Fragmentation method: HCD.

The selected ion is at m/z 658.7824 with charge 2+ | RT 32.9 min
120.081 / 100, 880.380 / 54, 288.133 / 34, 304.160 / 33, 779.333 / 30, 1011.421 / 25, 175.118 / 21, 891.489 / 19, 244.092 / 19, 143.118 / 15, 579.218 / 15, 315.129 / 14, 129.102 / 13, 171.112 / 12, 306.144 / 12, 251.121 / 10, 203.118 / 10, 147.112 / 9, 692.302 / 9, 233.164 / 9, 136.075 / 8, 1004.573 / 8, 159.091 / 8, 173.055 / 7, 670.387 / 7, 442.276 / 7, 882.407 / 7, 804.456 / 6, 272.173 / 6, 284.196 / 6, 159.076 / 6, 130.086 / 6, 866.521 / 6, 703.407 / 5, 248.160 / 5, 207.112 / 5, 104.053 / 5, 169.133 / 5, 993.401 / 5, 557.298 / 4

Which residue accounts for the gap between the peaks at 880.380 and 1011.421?
Taking the difference yields 131.041, in agreement with methionine (M), residue mass 131.040.

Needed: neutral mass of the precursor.
Subtract 1.00728 from the m/z and multiply the result by 2: 1315.550 Da.

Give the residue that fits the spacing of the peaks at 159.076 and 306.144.
Gap of 147.068 observed, consistent with residue mass 147.068 for phenylalanine (F).

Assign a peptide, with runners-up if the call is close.
- ASFMTSIC(+57.02)DER (almost certain, 99%)

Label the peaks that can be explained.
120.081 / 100 imm(F), 880.380 / 54 y7, 288.133 / 34 b3-H2O, 304.160 / 33 y2, 779.333 / 30 y6, 1011.421 / 25 y8, 175.118 / 21 y1, 891.489 / 19 ?, 244.092 / 19 ?, 143.118 / 15 ?, 579.218 / 15 y4, 315.129 / 14 ?, 129.102 / 13 ?, 171.112 / 12 ?, 306.144 / 12 b3, 251.121 / 10 ?, 203.118 / 10 ?, 147.112 / 9 ?, 692.302 / 9 y5, 233.164 / 9 ?, 136.075 / 8 ?, 1004.573 / 8 ?, 159.091 / 8 ?, 173.055 / 7 ?, 670.387 / 7 ?, 442.276 / 7 ?, 882.407 / 7 ?, 804.456 / 6 ?, 272.173 / 6 ?, 284.196 / 6 ?, 159.076 / 6 b2, 130.086 / 6 ?, 866.521 / 6 ?, 703.407 / 5 ?, 248.160 / 5 ?, 207.112 / 5 ?, 104.053 / 5 imm(M), 169.133 / 5 ?, 993.401 / 5 y8-H2O, 557.298 / 4 ?

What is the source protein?
ATP-citrate synthase (ACLY, P53396), residues 838 to 848.

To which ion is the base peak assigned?
m/z: 120.081 | Ion: imm(F) | Description: the immonium ion of phenylalanine

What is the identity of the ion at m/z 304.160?
At m/z 304.160 the ion is y2, which denotes the last 2 residues (ER), charge 1+.